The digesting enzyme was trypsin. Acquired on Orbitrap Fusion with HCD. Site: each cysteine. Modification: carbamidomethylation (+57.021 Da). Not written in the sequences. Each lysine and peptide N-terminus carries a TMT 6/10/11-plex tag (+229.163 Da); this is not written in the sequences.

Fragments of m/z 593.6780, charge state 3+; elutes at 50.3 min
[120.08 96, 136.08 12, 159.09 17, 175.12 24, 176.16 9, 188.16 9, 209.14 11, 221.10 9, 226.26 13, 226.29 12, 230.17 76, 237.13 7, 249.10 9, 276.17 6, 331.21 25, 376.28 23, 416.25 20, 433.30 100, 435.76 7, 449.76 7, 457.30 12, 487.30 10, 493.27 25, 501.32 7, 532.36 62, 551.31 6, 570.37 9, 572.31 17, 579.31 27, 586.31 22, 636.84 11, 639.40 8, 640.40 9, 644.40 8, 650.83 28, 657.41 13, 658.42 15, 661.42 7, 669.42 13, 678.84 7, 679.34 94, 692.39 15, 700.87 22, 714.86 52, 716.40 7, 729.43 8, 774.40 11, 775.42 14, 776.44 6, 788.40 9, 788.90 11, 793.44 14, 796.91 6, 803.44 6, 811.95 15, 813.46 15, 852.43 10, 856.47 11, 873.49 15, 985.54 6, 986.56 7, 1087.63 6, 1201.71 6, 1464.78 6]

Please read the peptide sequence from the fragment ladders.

The neutral mass calculated from the precursor m/z 593.6780 and charge 3+ is 1778.012 Da.

The y series goes from the C-terminus, and its starting value is water plus a proton (19.018):
y1 175.12: +156.10 = R
y3 661.42: +486.30 = tentatively E + K(+229.16), order unknown
y4 776.44: +115.02 = D
y5 873.49: +97.05 = P
y6 986.56: +113.07 = L/I
Beyond the last y ion, up to the whole peptide (MH+): 792.46 = a gap (residues unknown)

We read the b series from the N-terminus, starting from a proton (1.007):
b1 416.25: +415.24 = W with the terminal +229.16
b2 579.31: +163.06 = Y
b3 692.39: +113.08 = L/I
b4 793.44: +101.05 = T

Result: WYLTLPD(486.30 Da)R, incomplete where a mass is shown. Leu and Ile weigh the same, so both are written L.

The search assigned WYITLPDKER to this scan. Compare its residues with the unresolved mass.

- K(tmt)E: calculated 486.300, observed 486.30
The peptide's calculated mass is 1778.013 Da.

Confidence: 99%
Assigned peaks: 230.17 = tag ion, 579.31 = b(2), 331.21 = y(3)^2, 175.12 = y(1), 416.25 = b(1), 159.09 = imm(W), 692.39 = b(3), 873.49 = y(5), 793.44 = b(4), 775.42 = b(4)-18, 136.08 = imm(Y), 856.47 = y(5)-17, 729.43 = b(8)-18^2, 644.40 = y(3)-17, 661.42 = y(3), 986.56 = y(6), 776.44 = y(4), 1087.63 = y(7), 551.31 = a(2)